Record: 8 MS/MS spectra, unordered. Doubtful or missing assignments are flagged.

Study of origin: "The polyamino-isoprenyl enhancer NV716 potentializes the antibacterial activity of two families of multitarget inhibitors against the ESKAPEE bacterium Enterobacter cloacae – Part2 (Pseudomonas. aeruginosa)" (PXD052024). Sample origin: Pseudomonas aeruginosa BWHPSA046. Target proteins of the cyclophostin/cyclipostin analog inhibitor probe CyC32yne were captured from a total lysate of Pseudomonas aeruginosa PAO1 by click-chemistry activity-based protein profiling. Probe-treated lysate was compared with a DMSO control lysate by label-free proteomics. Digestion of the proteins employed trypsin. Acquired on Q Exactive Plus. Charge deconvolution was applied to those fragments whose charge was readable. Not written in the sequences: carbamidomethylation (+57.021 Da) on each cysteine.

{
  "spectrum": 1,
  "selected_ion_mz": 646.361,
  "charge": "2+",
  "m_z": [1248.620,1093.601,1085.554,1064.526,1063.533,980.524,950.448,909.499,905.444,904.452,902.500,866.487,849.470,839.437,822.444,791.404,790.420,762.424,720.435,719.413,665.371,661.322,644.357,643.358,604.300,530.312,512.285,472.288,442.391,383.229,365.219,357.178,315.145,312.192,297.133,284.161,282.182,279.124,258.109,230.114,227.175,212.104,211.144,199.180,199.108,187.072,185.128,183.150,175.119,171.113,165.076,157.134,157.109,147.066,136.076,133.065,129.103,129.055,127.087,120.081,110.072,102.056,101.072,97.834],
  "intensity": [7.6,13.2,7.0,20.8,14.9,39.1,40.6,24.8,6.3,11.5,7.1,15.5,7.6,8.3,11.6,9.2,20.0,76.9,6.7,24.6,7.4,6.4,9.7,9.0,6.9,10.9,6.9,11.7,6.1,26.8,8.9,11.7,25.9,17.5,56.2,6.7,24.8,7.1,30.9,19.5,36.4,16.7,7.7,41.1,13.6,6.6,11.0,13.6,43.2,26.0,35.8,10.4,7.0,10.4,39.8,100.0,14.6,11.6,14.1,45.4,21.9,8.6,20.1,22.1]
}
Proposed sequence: unidentified

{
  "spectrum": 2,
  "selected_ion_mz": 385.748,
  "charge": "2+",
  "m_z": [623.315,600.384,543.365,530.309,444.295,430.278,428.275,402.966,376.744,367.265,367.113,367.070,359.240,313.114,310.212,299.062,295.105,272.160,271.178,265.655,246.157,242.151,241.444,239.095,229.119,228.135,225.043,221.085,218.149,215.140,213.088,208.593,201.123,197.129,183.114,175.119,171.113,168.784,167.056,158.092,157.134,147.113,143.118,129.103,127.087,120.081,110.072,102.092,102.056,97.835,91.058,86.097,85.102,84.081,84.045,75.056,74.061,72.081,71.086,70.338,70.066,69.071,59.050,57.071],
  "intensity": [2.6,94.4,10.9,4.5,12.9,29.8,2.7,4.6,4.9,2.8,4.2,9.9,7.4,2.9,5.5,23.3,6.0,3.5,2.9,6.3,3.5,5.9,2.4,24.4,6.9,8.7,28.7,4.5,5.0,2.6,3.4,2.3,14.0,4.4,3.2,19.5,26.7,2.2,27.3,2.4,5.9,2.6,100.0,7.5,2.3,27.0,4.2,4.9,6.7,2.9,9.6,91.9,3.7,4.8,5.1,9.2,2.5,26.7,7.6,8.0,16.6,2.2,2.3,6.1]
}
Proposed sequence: GLGLAIAR [75%]; alternatively GIGLALAR [10%]; alternatively GIGLAIAR [10%]
These differ only by I and L, which have the same mass.
What each peak is for the first candidate:
mz,ion
86.097,immonium L/I
143.118,a2
158.092,y1-17
171.113,b2
175.119,y1
228.135,b3
242.151,GLA internal
246.157,y2
359.240,y3
376.744,parent-18^2+
430.278,y4
543.365,y5
600.384,y6

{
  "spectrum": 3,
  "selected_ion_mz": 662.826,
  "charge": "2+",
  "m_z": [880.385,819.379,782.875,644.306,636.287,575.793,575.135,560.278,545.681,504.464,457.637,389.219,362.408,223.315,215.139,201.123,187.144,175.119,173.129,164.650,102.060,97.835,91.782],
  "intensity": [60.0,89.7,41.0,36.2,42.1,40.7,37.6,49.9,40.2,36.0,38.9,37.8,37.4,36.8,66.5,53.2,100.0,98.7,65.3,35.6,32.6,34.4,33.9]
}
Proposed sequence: no reliable match

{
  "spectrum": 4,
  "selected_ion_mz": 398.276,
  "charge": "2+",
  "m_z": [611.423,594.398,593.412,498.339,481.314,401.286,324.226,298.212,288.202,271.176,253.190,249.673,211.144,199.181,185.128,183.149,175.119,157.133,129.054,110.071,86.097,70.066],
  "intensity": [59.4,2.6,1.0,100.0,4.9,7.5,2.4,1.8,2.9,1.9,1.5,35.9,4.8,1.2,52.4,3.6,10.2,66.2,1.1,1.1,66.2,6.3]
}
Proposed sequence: AILPLLR [25%]; alternatively ALLPLLR [25%]; alternatively ALLPLIR [25%]
These differ only by I and L, which have the same mass.
What each peak is for the first candidate:
mz,ion
70.066,immonium P
86.097,immonium L/I
157.133,a2
175.119,y1
183.149,LP-28 internal
185.128,b2
211.144,LP internal
249.673,y4^2+
271.176,y2-17
288.202,y2
298.212,b3
324.226,ILP internal
401.286,y3
481.314,y4-17
498.339,y4
594.398,y5-17
611.423,y5

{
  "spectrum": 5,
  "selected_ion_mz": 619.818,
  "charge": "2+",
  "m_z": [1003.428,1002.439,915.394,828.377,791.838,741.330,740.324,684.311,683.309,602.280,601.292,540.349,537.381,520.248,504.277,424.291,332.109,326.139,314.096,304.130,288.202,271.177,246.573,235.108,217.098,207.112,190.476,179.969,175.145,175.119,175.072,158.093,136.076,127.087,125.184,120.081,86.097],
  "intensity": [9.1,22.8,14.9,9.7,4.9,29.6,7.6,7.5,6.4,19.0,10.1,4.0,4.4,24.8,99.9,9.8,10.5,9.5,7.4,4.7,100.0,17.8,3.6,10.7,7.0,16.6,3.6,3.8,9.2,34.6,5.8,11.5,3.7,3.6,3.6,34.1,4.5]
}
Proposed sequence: none found

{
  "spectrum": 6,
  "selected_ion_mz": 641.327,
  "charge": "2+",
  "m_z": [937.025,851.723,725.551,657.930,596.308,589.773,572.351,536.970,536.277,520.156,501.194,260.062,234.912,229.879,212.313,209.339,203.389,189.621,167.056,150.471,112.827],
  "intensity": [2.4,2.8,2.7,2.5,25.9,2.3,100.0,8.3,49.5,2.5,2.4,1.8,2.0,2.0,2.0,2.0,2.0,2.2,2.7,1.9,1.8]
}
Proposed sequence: unidentified

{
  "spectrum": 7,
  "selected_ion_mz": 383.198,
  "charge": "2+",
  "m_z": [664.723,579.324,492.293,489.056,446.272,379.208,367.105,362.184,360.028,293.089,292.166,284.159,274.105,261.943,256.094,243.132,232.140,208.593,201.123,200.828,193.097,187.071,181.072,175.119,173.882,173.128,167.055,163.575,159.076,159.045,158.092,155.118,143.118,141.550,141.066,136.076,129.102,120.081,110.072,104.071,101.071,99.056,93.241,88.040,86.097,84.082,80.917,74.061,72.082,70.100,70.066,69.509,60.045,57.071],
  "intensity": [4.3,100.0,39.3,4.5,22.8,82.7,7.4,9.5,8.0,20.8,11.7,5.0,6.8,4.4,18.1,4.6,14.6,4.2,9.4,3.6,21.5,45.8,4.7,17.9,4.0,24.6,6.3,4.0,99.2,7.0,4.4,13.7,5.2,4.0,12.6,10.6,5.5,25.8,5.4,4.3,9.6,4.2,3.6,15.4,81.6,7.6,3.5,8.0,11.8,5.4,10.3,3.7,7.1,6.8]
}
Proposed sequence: DASLFGR [80%]
What each peak is:
mz,ion
60.045,immonium S
86.097,immonium L/I
88.040,a1
120.081,immonium F
158.092,y1-17
159.076,a2
173.128,SL-28 internal
175.119,y1
187.071,b2
201.123,SL internal
232.140,y2
256.094,b3-18
274.105,b3
362.184,y3-17
379.208,y3
492.293,y4
579.324,y5

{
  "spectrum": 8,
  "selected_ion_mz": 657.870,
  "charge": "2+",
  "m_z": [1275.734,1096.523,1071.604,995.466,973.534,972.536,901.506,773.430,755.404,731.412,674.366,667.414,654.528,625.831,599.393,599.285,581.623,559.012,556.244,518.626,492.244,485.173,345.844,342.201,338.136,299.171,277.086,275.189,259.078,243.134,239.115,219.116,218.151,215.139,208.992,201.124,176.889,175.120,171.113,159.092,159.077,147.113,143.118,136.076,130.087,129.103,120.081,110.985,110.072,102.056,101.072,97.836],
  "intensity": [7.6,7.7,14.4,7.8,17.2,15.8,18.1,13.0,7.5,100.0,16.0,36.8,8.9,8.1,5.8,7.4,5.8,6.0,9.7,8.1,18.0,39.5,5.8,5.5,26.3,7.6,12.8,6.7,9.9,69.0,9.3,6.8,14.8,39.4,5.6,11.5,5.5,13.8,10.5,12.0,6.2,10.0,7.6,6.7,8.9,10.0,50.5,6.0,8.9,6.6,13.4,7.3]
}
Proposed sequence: no reliable match